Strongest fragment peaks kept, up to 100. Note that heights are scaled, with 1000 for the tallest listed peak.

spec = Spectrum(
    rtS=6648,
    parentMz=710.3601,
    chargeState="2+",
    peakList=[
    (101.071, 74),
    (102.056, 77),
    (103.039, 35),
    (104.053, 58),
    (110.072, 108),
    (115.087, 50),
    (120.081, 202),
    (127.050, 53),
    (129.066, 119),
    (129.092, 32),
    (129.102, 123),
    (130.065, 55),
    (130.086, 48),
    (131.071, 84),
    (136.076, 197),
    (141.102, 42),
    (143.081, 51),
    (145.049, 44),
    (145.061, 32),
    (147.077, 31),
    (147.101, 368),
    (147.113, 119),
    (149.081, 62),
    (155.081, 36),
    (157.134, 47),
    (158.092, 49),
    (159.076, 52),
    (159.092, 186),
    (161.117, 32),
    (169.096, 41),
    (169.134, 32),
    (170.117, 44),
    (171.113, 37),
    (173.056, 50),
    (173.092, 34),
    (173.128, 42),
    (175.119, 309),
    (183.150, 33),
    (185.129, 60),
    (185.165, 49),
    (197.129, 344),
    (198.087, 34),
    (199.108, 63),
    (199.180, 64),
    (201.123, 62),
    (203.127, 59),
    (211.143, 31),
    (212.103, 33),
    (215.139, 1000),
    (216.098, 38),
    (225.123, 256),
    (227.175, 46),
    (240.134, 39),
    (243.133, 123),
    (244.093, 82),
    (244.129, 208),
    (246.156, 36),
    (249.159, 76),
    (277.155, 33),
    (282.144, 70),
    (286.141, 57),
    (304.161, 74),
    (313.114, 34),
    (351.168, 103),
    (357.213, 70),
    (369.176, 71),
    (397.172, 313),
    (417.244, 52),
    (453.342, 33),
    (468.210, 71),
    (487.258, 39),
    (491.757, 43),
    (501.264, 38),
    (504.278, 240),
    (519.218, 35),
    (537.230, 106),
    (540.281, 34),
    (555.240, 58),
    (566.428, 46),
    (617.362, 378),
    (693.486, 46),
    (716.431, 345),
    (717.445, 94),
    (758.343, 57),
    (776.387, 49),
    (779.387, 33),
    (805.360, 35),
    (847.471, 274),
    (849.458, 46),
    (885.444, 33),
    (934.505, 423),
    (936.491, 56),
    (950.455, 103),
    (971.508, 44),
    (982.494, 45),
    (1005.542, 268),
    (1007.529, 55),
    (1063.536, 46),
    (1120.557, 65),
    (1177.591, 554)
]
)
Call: EIGDASMVLSLER (very high)
Calculated monoisotopic mass: 1418.7075 Da | Precursor error: -1.3 ppm | Matched intensity: 52% | Bond coverage: 11 of 12 | Protein: Intraflagellar transport protein 144 (IFT144, A9XPA7) | Protein positions: 710-722 | Measured neutral mass: 1418.706 Da
Assignments: [(215.139, "a2"), (1177.591, "y11"), (934.505, "y8"), (617.362, "y5"), (716.431, "y6"), (397.172, "b4-H2O"), (175.119, "y1"), (847.471, "y7"), (1005.542, "y9"), (225.123, "b2-H2O"), (504.278, "y4"), (243.133, "b2"), (244.093, "internal-GDA"), (102.056, "a1"), (304.161, "y2"), (468.210, "b5-H2O"), (282.144, "b3-H2O"), (1120.557, "y10"), (201.123, "internal-LS"), (555.240, "b6-H2O"), (104.053, "immonium M"), (286.141, "internal-IGD"), (417.244, "y3"), (159.076, "internal-AS"), (173.056, "internal-GD"), (158.092, "y1-NH3"), (173.128, "internal-LS-CO"), (171.113, "internal-IG"), (145.061, "internal-GD-CO")]

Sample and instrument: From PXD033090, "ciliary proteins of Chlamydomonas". The sample was prepared from Chlamydomonas reinhardtii. Experimental condition: strain: 21gr (CC-1690, mt+); genotype: wild type; material: cilia. Enzyme: trypsin. MS/MS on Q Exactive HF, fragmentation by HCD.